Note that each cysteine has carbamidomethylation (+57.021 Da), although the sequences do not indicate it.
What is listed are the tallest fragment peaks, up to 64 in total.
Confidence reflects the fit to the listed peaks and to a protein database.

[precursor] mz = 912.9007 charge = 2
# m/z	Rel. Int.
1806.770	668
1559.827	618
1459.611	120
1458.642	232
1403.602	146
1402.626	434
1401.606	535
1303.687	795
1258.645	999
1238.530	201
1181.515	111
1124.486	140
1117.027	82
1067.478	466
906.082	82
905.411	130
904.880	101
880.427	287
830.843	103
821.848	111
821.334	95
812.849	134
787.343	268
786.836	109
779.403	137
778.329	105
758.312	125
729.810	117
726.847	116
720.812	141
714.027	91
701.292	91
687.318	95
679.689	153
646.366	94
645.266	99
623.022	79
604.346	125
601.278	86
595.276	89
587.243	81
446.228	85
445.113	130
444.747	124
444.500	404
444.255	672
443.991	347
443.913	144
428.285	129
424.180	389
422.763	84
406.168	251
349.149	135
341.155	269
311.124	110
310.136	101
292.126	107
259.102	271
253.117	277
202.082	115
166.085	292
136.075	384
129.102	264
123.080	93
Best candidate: SNSGPYR(+28.03)GGYGGGYGGGSF, probability 80%; alternatively another sequence or form, probability 20%
Annotation: b14 at 1401.606, b10 at 1067.478, y5 at 424.180, immonium Y at 136.075, y1 at 166.085, y2 at 253.117, internal NSG at 259.102, y5-H2O at 406.168, b15 at 1458.642, b13 at 1238.530, b15-H2O²⁺ at 720.812, b11 at 1124.486, y4-H2O at 349.149, y9 at 758.312, b15²⁺ at 729.810, b2 at 202.082, b12 at 1181.515, b18-NH3²⁺ at 821.848, b17²⁺ at 786.836, y3-H2O at 292.126, b17-NH3²⁺ at 778.329, y3 at 310.136, b18-H2O²⁺ at 821.334, y8 at 701.292, y13-H2O²⁺ at 601.278, y6 at 587.243

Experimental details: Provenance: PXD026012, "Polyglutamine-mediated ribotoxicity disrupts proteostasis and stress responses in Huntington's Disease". The study's record names Homo sapiens and Mus musculus. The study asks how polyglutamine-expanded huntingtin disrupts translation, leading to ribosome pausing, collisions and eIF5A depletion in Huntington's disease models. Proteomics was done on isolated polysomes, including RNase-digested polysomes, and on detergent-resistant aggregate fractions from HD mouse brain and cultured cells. Experimental condition: method: HCD, Orbitrap MS/MS peak list (MaxQuant). Cleaved with trypsin. The peak lists were processed by MaxQuant, which moves fragments of known charge to their 1+ m/z.